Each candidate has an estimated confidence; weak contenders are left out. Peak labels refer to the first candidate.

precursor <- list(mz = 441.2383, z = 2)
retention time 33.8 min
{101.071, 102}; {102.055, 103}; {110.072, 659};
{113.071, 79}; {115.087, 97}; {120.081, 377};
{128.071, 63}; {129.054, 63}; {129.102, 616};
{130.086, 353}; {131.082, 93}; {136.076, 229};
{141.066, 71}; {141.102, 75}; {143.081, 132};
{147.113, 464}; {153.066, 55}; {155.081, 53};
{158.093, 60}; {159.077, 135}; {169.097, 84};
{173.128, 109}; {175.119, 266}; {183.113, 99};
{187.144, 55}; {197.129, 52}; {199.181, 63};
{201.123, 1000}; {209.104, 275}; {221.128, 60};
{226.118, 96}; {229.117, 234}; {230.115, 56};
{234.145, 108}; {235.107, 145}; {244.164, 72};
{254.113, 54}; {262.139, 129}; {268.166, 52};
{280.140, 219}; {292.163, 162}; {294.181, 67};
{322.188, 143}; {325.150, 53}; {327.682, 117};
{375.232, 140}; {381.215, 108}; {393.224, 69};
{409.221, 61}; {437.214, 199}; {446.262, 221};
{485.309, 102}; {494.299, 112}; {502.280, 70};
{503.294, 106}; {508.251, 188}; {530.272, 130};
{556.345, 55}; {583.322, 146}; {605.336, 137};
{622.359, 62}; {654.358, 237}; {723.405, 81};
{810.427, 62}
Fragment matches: 101.071 = immonium Q, 120.081 = immonium F, 129.102 = y(1)-H2O, 130.086 = y(1)-NH3, 131.082 = a(2), 141.066 = b(2)-H2O, 147.113 = y(1), 159.077 = b(2), 294.181 = y(2), 381.215 = y(3), 494.299 = y(4), 605.336 = y(5)-NH3, 622.359 = y(5), 723.405 = y(6), 810.427 = y(7)
Sequence: ASTQLSFK, probability 99%
Molecular formula: C39H64N10O13 | Monoisotopic mass: 880.4654 Da | Error: -3.8 ppm | Share of listed intensity explained: 29% | Backbone bonds with an ion: 7 of 7 | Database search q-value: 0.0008 | Species: Drosophila melanogaster

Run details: The specimen is from Drosophila melanogaster. The peptides result from digestion with trypsin. Fragment spectra were generated by HCD and measured on Q Exactive.